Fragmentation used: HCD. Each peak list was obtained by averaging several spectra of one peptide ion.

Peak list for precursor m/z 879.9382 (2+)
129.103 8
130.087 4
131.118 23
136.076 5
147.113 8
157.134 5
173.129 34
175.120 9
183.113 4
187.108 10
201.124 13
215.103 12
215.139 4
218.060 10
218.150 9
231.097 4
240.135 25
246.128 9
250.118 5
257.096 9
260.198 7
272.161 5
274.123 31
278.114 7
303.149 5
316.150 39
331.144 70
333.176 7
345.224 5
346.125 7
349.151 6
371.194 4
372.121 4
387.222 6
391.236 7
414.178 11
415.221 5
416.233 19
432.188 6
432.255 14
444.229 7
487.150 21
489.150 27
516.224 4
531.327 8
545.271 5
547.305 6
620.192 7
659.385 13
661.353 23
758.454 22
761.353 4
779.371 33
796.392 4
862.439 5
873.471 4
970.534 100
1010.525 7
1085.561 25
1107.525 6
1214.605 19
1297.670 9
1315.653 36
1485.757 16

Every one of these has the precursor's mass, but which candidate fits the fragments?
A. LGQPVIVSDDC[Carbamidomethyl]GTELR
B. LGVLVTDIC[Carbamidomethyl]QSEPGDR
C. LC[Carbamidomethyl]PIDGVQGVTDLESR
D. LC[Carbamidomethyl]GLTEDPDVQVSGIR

D: LC[Carbamidomethyl]GLTEDPDVQVSGIR.

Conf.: 99%
Assigned peaks: y1 (175.120), VS internal (187.108), DV internal (215.103), LT internal (215.139), C[Carbamidomethyl]G internal (218.060), TE internal (231.097), a2 (246.128), GLT internal (272.161), b2 (274.123), a3 (303.149), b3 (331.144), y3 (345.224), TED internal (346.125), a4 (416.233), C[Carbamidomethyl]GLT internal (432.188), y4 (432.255), b4 (444.229), y5 (531.327), b5 (545.271), y6 (659.385), y7 (758.454), y9 (970.534), y10 (1085.561), y11 (1214.605), y12 (1315.653), y14 (1485.757)